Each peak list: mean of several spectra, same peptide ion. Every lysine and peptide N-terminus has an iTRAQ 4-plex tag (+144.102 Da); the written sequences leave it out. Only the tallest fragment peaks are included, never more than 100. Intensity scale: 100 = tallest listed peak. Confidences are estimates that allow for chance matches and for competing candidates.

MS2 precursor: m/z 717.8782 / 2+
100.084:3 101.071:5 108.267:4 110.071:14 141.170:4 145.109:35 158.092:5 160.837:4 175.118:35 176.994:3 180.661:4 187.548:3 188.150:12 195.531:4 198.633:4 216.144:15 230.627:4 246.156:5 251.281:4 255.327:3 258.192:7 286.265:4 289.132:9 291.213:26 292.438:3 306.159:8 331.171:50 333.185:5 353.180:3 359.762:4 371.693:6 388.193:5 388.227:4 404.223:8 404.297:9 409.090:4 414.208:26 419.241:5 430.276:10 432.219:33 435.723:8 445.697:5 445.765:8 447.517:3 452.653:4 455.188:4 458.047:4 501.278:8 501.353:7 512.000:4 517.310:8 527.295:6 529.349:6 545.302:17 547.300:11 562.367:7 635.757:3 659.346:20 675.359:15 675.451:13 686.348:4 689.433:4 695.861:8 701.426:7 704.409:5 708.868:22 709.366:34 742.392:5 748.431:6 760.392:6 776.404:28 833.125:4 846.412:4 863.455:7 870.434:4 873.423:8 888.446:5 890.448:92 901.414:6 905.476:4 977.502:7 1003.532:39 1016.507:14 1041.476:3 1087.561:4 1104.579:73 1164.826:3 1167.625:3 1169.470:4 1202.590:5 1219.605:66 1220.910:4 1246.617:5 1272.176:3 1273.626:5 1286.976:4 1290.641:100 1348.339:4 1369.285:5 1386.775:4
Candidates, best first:
1. ADTINTQQLMR (almost certain)
PTMs: only the fixed ones
Elemental formula: C56[13C]3H103N18[15N]O20S
Intensity explained: 61%
Bond coverage: 10 of 10
Residues the ladder does not order: none
Fragment matches:
m/z 175.118: y1
m/z 306.159: y2
m/z 419.241: y3
m/z 547.300: y4
m/z 675.359: y5
m/z 776.404: y6
m/z 890.448: y7
m/z 1003.532: y8
m/z 1104.579: y9
m/z 1219.605: y10
m/z 216.144: b1
m/z 331.171: b2
m/z 432.219: b3
m/z 545.302: b4
m/z 659.346: b5
m/z 760.392: b6
m/z 888.446: b7
m/z 1016.507: b8
m/z 158.092: y1-NH3
m/z 289.132: y2-NH3
m/z 873.423: y7-NH3
m/z 1087.561: y9-NH3
m/z 1202.590: y10-NH3
m/z 414.208: b3-H2O
m/z 527.295: b4-H2O
m/z 870.434: b7-H2O
m/z 188.150: a1
m/z 404.223: a3
m/z 517.310: a4
m/z 708.868: prec-H2O(2+)
m/z 709.366: prec-NH3(2+)
m/z 101.071: imm. Q
m/z 145.109: whole tag

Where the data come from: Sample origin: Plasmodium falciparum. The technique used to fragment the peptides was HCD.